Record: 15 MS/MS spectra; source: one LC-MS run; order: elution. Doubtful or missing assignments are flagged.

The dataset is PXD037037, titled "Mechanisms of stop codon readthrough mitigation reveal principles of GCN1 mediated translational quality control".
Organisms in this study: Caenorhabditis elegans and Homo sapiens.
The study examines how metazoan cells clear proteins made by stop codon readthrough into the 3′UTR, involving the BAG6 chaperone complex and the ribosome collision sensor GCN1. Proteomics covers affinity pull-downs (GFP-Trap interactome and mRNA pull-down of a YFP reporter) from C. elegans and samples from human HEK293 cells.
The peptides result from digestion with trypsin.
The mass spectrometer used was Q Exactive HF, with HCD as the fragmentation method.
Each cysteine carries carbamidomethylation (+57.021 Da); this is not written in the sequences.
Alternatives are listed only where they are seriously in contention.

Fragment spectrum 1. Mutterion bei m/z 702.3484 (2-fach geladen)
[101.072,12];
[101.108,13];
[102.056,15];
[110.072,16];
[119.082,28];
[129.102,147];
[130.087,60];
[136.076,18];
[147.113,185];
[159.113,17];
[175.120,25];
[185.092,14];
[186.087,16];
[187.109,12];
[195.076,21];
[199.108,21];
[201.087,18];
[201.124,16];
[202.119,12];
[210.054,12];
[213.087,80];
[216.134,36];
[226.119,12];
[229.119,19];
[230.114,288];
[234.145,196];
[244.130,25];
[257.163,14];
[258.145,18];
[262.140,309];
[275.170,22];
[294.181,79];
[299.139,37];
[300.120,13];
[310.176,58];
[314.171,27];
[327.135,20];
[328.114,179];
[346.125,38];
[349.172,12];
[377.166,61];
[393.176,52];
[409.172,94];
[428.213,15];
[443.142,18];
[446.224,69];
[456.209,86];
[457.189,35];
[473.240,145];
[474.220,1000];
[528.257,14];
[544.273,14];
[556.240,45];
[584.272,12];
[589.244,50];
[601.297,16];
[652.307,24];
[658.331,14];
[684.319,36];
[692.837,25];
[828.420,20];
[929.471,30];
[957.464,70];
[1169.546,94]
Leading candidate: unidentified
Measured neutral mass: 1402.682 Da

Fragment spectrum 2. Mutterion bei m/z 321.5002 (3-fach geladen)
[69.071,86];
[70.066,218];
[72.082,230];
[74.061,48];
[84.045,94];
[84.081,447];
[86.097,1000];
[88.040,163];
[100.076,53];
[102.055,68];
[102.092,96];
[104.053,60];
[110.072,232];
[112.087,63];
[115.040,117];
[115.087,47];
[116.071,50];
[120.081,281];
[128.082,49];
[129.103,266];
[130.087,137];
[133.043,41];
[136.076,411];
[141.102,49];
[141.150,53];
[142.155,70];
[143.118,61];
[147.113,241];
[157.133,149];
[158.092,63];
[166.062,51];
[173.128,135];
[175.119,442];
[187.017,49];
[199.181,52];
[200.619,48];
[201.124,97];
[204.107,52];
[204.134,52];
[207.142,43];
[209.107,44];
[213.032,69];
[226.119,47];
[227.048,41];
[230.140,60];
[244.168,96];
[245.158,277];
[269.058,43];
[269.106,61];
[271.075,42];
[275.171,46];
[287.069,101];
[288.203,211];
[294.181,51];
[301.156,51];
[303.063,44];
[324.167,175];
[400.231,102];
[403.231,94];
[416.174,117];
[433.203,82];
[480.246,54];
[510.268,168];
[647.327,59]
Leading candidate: unidentified
Measured neutral mass: 961.479 Da

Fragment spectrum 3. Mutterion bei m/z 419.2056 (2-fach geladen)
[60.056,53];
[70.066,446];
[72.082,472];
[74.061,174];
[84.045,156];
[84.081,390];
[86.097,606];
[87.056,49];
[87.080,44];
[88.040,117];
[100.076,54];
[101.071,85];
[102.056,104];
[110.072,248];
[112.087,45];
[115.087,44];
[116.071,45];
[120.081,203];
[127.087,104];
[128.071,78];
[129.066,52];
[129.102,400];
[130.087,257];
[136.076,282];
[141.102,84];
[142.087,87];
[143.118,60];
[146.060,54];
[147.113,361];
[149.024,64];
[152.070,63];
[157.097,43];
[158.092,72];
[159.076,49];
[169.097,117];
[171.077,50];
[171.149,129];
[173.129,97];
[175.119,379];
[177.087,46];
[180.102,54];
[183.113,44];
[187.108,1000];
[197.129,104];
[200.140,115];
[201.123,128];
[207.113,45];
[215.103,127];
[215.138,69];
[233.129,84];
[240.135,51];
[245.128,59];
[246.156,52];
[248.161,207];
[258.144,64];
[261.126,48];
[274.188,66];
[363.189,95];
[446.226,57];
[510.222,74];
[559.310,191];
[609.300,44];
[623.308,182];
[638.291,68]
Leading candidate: DVLM[Oxidation]DTK - 85%
Calculated mass: 836.3950 Da
Error: +2.0 ppm
Explained intensity: 51%
Measured neutral mass: 836.397 Da
Interpreted peaks:
immonium V	72.08
immonium T	74.06
immonium K-NH3	84.08
immonium L/I	86.10
a1	88.04
y1-H2O	129.10
y1-NH3	130.09
y1	147.11
a2	187.11
b2	215.10
y2	248.16
y3	363.19
y4-CH4SO	446.23
y4	510.22
y5-CH4SO	559.31
y5	623.31

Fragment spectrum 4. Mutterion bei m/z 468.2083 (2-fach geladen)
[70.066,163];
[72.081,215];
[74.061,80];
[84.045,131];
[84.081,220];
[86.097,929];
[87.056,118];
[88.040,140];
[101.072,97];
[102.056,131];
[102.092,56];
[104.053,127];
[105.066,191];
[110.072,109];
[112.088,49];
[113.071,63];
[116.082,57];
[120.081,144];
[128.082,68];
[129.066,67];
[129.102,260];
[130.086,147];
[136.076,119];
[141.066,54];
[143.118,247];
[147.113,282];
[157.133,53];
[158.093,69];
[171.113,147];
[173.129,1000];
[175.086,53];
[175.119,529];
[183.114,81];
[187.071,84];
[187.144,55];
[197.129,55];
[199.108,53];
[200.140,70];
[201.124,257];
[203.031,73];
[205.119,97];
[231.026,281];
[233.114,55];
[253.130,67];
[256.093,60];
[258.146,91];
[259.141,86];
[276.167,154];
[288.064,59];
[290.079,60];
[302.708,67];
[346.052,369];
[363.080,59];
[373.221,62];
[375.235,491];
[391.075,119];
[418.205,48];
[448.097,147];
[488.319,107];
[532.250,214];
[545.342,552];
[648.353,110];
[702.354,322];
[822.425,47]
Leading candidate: no peptide assigned
Measured neutral mass: 934.402 Da

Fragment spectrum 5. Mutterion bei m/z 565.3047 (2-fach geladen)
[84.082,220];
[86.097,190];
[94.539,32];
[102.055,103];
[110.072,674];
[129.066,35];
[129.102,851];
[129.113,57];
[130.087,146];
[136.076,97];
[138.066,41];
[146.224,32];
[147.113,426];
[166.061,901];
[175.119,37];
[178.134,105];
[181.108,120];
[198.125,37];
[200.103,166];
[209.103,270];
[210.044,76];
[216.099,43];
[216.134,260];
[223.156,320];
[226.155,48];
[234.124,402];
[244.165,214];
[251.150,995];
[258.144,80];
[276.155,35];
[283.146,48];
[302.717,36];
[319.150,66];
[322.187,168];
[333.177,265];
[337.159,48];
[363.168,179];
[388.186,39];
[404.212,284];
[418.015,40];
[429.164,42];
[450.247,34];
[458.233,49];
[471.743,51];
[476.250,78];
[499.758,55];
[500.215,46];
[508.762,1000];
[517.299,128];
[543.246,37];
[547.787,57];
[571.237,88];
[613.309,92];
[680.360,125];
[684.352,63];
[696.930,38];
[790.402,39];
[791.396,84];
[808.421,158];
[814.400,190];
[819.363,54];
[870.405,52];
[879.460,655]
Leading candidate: none found
Measured neutral mass: 1128.595 Da

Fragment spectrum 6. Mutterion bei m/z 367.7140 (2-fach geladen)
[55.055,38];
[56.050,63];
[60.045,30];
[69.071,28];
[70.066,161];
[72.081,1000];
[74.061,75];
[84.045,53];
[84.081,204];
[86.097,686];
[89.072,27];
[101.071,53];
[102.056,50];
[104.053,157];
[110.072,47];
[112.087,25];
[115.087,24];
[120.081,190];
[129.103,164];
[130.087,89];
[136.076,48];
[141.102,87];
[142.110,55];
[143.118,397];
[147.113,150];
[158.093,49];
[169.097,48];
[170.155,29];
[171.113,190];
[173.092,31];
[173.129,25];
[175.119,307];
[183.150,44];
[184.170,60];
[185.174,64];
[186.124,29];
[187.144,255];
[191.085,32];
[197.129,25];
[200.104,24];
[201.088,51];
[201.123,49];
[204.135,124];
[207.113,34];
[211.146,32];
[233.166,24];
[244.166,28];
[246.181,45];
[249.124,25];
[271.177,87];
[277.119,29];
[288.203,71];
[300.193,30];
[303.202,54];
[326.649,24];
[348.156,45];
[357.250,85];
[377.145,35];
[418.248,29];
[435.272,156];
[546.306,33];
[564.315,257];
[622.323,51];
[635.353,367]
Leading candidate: VAVFNGK - 55%
Measured neutral mass: 733.413 Da
Interpreted peaks:
immonium V	72.08
immonium K-NH3	84.08
immonium F	120.08
y1-H2O	129.10
y1-NH3	130.09
a2	143.12
y1	147.11
b2	171.11
y2-H2O	186.12
y2	204.14
y5	564.32
y6	635.35

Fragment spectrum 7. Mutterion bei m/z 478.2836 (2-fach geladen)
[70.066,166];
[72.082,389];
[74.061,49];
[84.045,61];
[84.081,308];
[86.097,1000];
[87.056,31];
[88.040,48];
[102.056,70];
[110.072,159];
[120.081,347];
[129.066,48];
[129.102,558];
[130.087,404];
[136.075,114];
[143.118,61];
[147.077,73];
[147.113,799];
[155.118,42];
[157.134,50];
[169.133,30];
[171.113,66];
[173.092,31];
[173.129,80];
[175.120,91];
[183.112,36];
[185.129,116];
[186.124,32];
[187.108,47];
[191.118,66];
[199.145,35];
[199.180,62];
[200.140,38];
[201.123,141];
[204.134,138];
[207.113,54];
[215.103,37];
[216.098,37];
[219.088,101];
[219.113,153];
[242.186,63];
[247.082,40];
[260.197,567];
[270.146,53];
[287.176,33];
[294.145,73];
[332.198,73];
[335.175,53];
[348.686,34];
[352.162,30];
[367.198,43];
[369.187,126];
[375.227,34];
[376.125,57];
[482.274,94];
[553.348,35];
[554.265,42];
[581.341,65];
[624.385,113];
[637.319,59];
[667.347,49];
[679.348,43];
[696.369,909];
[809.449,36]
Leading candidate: no reliable match
Measured neutral mass: 954.553 Da

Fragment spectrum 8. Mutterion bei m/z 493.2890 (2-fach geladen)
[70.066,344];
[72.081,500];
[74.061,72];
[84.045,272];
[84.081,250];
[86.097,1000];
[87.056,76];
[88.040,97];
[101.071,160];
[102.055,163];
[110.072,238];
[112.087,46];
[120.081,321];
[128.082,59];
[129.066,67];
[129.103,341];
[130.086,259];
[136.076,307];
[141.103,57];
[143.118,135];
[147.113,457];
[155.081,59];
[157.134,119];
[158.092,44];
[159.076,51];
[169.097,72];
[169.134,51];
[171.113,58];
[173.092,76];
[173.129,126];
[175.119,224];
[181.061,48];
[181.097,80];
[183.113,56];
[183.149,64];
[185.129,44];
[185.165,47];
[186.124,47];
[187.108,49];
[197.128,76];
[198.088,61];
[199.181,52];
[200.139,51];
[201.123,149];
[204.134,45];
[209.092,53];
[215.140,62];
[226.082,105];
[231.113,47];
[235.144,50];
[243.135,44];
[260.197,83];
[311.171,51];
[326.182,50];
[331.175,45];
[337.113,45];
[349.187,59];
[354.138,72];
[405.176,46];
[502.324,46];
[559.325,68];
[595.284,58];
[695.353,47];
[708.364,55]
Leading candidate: QNQLELLK - 60%
Measured neutral mass: 984.563 Da
Interpreted peaks:
immonium E-H2O	84.05
immonium K-NH3	84.08
immonium L/I	86.10
immonium N	87.06
a1	101.07
immonium E	102.06
y1-H2O	129.10
y1-NH3	130.09
y1	147.11
b2-NH3	226.08
y2	260.20
b3-NH3	354.14
y4	502.32
b5-H2O	595.28
b6-H2O	708.36

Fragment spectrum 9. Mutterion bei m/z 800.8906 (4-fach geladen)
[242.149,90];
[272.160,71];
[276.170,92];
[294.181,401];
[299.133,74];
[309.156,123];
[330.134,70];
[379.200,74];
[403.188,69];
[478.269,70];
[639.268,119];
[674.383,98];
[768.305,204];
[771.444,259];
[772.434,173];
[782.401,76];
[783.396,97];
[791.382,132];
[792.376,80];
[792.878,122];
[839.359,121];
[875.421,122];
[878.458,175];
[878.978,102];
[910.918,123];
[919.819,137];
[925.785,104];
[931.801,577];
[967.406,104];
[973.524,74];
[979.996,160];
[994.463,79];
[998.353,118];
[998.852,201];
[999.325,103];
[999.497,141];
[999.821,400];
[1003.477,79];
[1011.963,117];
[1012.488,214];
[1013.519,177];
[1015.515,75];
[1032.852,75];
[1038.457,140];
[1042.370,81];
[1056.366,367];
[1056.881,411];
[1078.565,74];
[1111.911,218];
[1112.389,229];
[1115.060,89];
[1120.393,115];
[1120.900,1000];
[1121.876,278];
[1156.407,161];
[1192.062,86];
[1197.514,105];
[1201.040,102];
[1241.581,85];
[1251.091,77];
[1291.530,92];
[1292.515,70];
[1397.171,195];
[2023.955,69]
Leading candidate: unidentified
Measured neutral mass: 3199.533 Da

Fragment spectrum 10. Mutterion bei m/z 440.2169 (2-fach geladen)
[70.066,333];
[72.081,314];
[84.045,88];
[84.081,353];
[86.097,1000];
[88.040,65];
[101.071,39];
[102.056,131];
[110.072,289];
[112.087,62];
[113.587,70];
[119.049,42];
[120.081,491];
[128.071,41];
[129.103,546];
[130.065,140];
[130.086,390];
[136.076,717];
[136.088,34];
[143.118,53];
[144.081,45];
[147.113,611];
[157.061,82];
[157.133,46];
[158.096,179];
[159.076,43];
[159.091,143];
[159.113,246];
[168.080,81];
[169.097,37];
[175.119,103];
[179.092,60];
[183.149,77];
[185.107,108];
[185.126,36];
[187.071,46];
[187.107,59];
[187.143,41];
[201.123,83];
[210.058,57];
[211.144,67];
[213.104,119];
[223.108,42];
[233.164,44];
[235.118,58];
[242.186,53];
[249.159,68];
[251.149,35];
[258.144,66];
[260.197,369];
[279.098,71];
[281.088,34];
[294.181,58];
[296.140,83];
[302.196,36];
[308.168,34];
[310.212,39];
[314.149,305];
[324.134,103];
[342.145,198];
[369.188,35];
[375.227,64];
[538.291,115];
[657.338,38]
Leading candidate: no reliable match
Measured neutral mass: 878.419 Da

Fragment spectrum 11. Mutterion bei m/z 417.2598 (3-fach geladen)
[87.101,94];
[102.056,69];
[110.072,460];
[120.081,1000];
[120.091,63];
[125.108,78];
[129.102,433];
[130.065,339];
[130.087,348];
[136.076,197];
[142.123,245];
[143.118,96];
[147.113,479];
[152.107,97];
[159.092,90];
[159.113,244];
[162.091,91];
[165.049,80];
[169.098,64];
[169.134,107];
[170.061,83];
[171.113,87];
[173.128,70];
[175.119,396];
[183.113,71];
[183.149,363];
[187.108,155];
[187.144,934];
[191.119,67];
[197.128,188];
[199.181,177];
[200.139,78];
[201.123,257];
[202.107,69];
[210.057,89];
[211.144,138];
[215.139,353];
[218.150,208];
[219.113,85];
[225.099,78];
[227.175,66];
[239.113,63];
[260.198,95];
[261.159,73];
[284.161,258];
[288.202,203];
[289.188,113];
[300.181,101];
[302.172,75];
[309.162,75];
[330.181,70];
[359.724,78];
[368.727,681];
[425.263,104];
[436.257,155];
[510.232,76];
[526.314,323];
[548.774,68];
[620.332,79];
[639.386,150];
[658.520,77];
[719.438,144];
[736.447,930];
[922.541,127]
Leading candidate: LTLSVPITHIR - 99%
Calculated mass: 1248.7554 Da
Error: +1.7 ppm
Explained intensity: 41%
Measured neutral mass: 1248.758 Da
Interpreted peaks:
immonium H	110.07
y1	175.12
a2	187.14
b2-H2O	197.13
b2	215.14
internal SVP	284.16
y2	288.20
internal TLS	302.17
y6-H2O++	359.72
y6++	368.73
y3	425.26
y4	526.31
y5	639.39
y6	736.45
y8	922.54

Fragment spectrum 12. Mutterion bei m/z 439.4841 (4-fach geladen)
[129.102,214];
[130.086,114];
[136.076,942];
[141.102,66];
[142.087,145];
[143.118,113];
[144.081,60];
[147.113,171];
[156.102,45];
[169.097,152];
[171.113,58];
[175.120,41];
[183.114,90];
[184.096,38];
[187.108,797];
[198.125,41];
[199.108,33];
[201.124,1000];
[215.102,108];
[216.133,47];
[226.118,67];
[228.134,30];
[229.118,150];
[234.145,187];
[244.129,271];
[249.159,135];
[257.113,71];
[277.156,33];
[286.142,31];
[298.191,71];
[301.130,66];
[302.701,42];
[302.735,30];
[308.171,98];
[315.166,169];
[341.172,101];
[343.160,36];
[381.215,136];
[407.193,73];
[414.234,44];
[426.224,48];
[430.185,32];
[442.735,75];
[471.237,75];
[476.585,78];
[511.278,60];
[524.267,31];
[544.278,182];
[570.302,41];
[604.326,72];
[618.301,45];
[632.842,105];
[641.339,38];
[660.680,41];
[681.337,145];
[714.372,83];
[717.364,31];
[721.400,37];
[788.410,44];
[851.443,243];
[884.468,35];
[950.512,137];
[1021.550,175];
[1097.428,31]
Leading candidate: KSYDLTPVDKFWQK - 35%
Measured neutral mass: 1753.907 Da
Interpreted peaks:
y1-H2O	129.10
y1-NH3	130.09
immonium Y	136.08
y1	147.11
b2-H2O	198.13
b2-NH3	199.11
b2	216.13
y6++	426.22
y6	851.44
y7	950.51

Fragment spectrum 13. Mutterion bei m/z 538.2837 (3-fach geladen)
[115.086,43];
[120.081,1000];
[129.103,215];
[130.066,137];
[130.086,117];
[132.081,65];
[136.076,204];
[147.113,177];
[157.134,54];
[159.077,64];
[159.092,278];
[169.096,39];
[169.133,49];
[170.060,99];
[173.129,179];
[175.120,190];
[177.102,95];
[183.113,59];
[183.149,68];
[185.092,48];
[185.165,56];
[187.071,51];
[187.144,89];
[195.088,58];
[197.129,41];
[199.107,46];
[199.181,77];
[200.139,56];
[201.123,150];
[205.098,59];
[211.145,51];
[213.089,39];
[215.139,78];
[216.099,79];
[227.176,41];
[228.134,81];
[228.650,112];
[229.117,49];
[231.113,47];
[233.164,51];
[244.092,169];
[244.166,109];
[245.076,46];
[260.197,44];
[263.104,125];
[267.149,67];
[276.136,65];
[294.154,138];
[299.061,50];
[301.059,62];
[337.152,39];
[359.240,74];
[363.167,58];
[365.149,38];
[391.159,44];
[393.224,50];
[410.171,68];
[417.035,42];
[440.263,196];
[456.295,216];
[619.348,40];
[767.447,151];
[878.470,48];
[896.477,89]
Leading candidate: WTTTNIEDLVGHVK - 85%
Calculated mass: 1611.8257 Da
Error: +2.2 ppm
Explained intensity: 19%
Measured neutral mass: 1611.829 Da
Interpreted peaks:
y1-H2O	129.10
y1-NH3	130.09
y1	147.11
immonium W	159.09
y4	440.26
y7	767.45
y8-H2O	878.47
y8	896.48

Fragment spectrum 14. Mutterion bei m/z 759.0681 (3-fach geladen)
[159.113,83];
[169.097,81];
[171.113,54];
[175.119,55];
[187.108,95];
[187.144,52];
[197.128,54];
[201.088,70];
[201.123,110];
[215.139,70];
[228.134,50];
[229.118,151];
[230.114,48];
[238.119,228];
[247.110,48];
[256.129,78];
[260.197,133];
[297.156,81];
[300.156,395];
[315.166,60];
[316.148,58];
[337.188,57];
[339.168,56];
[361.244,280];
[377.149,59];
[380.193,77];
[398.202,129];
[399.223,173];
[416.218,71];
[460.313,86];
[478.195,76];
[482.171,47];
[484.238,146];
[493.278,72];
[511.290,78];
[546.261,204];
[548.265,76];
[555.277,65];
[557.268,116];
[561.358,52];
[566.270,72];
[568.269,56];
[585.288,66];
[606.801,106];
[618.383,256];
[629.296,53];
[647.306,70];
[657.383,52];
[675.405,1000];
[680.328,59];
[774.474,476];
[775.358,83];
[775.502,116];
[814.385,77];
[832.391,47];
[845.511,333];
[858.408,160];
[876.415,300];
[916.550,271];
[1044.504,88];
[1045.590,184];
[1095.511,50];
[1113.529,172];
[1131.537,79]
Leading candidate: [Acetyl]-ADIVMTQTPSSVSAAVGGTVTIK - 90%
Calculated mass: 2274.1777 Da
Error: +2.1 ppm
Explained intensity: 38%
Measured neutral mass: 2274.182 Da
Interpreted peaks:
a2	201.09
internal AVG	228.13
internal SAA	230.11
y2	260.20
internal VGGT	315.17
y3	361.24
y4	460.31
y5	561.36
y6	618.38
y7	675.41
y8	774.47
y9	845.51
y10	916.55

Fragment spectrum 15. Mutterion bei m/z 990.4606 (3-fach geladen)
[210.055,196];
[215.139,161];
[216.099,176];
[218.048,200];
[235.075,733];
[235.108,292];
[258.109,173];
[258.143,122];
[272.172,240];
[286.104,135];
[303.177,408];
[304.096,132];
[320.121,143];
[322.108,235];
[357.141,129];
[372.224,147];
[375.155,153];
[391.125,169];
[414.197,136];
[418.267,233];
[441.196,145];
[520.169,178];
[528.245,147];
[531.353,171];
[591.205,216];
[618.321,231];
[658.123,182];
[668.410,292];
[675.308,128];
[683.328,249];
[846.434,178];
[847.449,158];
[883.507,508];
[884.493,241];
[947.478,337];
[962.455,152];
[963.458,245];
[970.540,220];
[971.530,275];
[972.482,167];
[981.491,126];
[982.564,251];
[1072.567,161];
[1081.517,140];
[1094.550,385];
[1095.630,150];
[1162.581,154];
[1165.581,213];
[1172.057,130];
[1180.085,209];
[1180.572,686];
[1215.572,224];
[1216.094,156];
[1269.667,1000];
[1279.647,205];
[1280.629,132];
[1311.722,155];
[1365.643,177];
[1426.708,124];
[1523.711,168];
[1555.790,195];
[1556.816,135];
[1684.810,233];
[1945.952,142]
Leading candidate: no reliable match
Measured neutral mass: 2968.360 Da